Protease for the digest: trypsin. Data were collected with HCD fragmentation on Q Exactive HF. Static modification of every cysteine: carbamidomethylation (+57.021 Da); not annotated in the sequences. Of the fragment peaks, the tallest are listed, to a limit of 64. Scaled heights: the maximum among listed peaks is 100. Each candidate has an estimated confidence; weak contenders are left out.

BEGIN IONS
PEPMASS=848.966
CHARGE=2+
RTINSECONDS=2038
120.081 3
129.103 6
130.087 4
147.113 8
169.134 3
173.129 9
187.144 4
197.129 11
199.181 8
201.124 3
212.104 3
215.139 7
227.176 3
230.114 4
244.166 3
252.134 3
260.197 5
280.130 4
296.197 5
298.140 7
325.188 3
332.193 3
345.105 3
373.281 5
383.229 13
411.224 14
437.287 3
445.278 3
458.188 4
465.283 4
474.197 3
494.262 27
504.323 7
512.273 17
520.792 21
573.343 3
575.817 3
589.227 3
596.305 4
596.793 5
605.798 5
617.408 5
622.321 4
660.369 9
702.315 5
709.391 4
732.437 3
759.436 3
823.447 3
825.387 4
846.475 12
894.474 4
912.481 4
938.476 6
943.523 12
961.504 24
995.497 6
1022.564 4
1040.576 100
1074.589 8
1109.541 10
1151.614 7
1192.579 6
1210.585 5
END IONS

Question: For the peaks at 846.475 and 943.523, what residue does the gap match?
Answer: The gap equals 97.048 and corresponds to proline (P), which has a residue mass of 97.053.

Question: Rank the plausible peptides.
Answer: QSVLTQPPSVSGALGQK
Probability correct: 99%

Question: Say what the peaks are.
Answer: 147.113 -> y1 | 332.193 -> y3 | 445.278 -> y4 | 660.369 -> y7 | 759.436 -> y8 | 846.475 -> y9 | 943.523 -> y10 | 1040.576 -> y11 | 520.792 -> y11++ | 129.103 -> y1-H2O | 130.087 -> y1-NH3 | 1022.564 -> y11-H2O | 1151.614 -> y12-NH3 | 575.817 -> y12-H2O++ | 298.140 -> b3-NH3 | 411.224 -> b4-NH3 | 512.273 -> b5-NH3 | 187.144 -> int. LT-CO | 197.129 -> int. LT-H2O | 212.104 -> int. TQ-H2O | 215.139 -> int. LT | 230.114 -> int. TQ

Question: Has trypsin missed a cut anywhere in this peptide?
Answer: It has none.

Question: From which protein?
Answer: Ig-like domain-containing protein (A0A452QHI1, Ursus americanus), residues 20 to 36 (other genes whose proteins hold it: 1).

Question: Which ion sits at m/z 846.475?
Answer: The signal at m/z 846.475 is annotated y9: the last 9 residues (SVSGALGQK), charge 1+.

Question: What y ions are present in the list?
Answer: y1, y3, y4, y7, y8, y9, y10 and y11.